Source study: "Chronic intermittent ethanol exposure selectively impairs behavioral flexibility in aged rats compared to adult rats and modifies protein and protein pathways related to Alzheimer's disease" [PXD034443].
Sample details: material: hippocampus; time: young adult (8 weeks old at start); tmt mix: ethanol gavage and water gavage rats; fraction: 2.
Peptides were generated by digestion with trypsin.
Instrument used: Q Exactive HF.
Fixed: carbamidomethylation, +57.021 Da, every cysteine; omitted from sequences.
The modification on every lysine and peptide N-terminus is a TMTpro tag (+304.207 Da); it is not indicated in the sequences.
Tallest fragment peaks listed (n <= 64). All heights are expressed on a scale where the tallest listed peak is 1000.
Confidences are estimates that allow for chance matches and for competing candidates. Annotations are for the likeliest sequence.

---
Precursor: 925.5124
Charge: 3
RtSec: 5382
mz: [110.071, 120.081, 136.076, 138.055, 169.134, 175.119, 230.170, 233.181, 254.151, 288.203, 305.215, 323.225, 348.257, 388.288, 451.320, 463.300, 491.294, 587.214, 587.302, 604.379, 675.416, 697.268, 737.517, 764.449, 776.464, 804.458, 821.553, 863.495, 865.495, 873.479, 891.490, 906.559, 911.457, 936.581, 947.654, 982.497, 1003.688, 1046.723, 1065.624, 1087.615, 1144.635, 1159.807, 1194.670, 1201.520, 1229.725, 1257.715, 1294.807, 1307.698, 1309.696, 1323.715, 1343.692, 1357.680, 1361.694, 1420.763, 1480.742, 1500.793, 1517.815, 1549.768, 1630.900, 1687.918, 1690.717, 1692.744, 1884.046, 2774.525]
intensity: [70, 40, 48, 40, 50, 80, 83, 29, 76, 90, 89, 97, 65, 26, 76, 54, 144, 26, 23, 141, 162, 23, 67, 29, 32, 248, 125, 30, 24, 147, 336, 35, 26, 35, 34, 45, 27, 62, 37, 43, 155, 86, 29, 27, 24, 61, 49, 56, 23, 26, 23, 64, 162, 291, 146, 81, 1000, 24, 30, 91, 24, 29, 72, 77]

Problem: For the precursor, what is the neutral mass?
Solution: 2773.515 Da, which is the difference m/z − 1.00728 multiplied by 3.

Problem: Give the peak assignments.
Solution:
m/z 1517.815: y10
m/z 891.490: b5
m/z 1420.763: y9
m/z 804.458: b4
m/z 675.416: b3
m/z 1144.635: b8
m/z 873.479: b5-H2O
m/z 491.294: b1
m/z 604.379: b2
m/z 821.553: y4
m/z 1687.918: y12
m/z 305.215: tag ion
m/z 1500.793: y10-NH3
m/z 175.119: y1
m/z 2774.525: p
m/z 254.151: internal-PVG
m/z 1884.046: y14
m/z 1257.715: b9
m/z 463.300: a1
m/z 1087.615: b7
m/z 1065.624: y6
m/z 936.581: y5
m/z 776.464: a4
m/z 863.495: a5
m/z 1630.900: y11
m/z 1194.670: y7
m/z 1323.715: y8
m/z 1229.725: a9
m/z 697.268: internal-PPEEED

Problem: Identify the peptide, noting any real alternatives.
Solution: WLAESPVGLPPEEEDKLTR [99%]

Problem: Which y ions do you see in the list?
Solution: y1, y4, y5, y6, y7, y8, y9, y10, y11, y12 and y14.

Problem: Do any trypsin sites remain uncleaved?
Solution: 1 left uncut: after K16.